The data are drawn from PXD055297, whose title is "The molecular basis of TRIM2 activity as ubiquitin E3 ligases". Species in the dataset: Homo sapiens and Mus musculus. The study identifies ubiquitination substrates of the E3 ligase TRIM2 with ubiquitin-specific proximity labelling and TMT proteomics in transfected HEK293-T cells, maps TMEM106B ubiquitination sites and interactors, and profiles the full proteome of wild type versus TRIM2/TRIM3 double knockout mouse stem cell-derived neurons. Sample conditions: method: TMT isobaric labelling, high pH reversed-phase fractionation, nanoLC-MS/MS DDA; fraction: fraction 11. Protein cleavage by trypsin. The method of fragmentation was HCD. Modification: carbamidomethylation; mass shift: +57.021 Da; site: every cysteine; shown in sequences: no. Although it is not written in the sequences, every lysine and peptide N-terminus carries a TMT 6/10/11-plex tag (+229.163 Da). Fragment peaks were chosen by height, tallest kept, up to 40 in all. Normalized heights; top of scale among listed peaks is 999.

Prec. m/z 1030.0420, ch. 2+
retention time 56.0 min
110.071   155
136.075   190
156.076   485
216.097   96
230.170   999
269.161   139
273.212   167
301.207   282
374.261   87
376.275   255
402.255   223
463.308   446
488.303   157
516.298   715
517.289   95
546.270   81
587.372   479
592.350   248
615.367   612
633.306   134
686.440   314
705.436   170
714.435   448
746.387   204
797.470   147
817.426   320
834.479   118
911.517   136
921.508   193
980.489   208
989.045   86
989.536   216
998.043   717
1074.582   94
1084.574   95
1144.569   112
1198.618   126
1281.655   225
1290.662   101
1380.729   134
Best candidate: ATNVVM(+15.99)NYSEIESK - firm, 99%
Mods: oxidation on M6
Error: -0.7 ppm
Bonds covered: 13 of 13
Annotated peaks:
- 376.28: y1
- 463.31: y2
- 592.35: y3
- 705.44: y4
- 834.48: y5
- 921.51: y6
- 1084.57: y7
- 1198.62: y8
- 301.21: b1
- 402.26: b2
- 516.30: b3
- 615.37: b4
- 714.44: b5
- 1281.66: y9-CH4SO
- 1380.73: y10-CH4SO
- 797.47: b6-CH4SO
- 911.52: b7-CH4SO
- 1074.58: b8-CH4SO
- 1290.66: b10-CH4SO
- 273.21: a1
- 374.26: a2
- 488.30: a3
- 587.37: a4
- 686.44: a5
- 998.04: precursor-CH4SO++
- 216.10: internal TN
- 136.08: immonium Y
- 230.17: tag ion